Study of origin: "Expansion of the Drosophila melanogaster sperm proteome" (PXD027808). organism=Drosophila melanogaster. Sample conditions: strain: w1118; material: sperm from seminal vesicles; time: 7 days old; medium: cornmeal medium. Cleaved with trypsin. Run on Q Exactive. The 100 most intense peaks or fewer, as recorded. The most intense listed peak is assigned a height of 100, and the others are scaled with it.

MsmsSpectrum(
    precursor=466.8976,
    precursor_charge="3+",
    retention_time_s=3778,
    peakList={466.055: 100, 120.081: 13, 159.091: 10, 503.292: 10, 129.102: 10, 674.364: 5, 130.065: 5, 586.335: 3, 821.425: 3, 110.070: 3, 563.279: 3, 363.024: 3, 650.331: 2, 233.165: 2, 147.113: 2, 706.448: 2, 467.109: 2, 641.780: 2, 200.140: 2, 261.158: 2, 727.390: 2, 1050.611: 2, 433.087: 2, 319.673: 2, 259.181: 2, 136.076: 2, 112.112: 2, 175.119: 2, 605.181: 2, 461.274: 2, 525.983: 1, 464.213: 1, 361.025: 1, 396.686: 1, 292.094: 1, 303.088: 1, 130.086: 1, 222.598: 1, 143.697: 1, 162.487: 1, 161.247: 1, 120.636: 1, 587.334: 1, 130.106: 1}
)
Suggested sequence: KGYDVWM[Oxidation]LNTR (98%)
Modified residues: oxidation on M7; Formula: C62H95N17O18S; Explained intensity: 14%; Bonds covered: 5 of 10
Matched peaks: 136.076 [imm. Y], 159.091 [imm. W], 175.119 [y1], 464.213 [b4], 503.292 [y4], 563.279 [b5], 650.331 [y5]